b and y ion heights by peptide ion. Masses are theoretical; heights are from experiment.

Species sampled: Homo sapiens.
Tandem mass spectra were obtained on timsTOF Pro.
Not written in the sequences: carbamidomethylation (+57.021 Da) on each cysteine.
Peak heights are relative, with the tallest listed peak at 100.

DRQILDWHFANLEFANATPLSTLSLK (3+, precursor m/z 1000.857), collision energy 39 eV
561.361 97 y(5)
741.389 90 b(6)
755.383 83 b(12)^2
819.905 65 b(13)^2
858.529 35 y(8)
893.439 87 b(14)^2
895.488 76 y(17)^2
927.468 33 b(7)
959.577 100 y(9)
1021.498 52 b(17)^2
1030.614 21 y(10)
1215.694 80 y(12)
1327.672 56 b(23)^2

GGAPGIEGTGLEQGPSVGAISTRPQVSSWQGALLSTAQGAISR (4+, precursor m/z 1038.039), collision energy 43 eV
375.235 37 y(3)
446.272 46 y(4)
453.246 42 b(6)
503.294 47 y(5)
582.288 18 b(7)
631.352 35 y(6)
702.389 31 y(7)
803.437 16 y(8)
890.469 100 y(9)
1003.553 12 y(10)
1039.505 31 b(12)
1047.035 39 b(23)^2
1116.637 26 y(11)
1159.590 39 b(25)^2
1167.564 27 b(13)
1224.585 29 b(14)
1244.696 24 y(13)
1296.157 24 b(28)^2
1389.196 38 b(29)^2

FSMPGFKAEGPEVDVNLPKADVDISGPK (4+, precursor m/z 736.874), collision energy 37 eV
235.108 57 b(2)
244.166 81 y(2)
366.148 66 b(3)
388.219 100 y(4)
501.303 42 y(5)
563.809 85 y(11)^2
616.330 66 y(6)
677.372 7 y(13)^2
784.420 46 y(15)^2
830.425 38 y(8)
833.954 41 y(16)^2
901.463 72 y(9)
947.002 38 y(18)^2
975.513 59 y(19)^2
1029.557 39 y(10)
1058.033 43 b(20)^2
1126.610 49 y(11)
1239.694 61 y(12)